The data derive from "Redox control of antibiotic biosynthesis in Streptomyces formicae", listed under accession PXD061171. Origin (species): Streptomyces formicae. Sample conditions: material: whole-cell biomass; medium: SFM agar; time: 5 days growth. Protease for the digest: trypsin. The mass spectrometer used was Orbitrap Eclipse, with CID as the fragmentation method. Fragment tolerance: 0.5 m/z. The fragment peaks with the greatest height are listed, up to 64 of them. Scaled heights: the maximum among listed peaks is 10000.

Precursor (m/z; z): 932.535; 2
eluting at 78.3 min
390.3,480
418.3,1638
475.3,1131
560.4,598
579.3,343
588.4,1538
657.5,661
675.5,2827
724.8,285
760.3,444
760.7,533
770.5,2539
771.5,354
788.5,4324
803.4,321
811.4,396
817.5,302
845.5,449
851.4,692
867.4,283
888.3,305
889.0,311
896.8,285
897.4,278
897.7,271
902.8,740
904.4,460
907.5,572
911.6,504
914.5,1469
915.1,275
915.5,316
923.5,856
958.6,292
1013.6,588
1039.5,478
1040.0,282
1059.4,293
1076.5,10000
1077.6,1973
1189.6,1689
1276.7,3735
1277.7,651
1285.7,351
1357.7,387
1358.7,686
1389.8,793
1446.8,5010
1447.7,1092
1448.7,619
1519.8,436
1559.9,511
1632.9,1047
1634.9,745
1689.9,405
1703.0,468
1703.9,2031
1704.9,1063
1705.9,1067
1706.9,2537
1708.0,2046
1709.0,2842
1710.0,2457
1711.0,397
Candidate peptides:
#1 (tmtpro)-LGLSLPQGSQYAIGR (prob. 99%)
Mods: a TMTpro tag on the N-terminus | Calculated monoisotopic mass: 1863.0539 Da | Bond coverage: 10 of 14 | Source protein: Hydride transferase 1 (KY5_1235, A0A291Q409) | Taxon: Streptomyces formicae | Precursor neutral mass: 1863.055 Da | Residues whose order the peaks leave open: P6-Q7, G8-Q10, Y11-A12
Peak annotations: 390.3 is a1, 418.3 is b1, 475.3 is b2, 560.4 is a3, 579.3 is y5, 588.4 is b3, 657.5 is b4-H2O, 675.5 is b4, 770.5 is b5-H2O, 788.5 is b5, 851.4 is y8, 867.4 is b6-H2O, 923.5 is prec-H2O++, 1013.6 is b7, 1076.5 is y10, 1077.6 is y10 iso1, 1189.6 is y11, 1276.7 is y12, 1277.7 is y12 iso1, 1285.7 is b10, 1389.8 is y13, 1446.8 is y14, 1447.7 is y14 iso1, 1519.8 is b12, 1632.9 is b13, 1689.9 is b14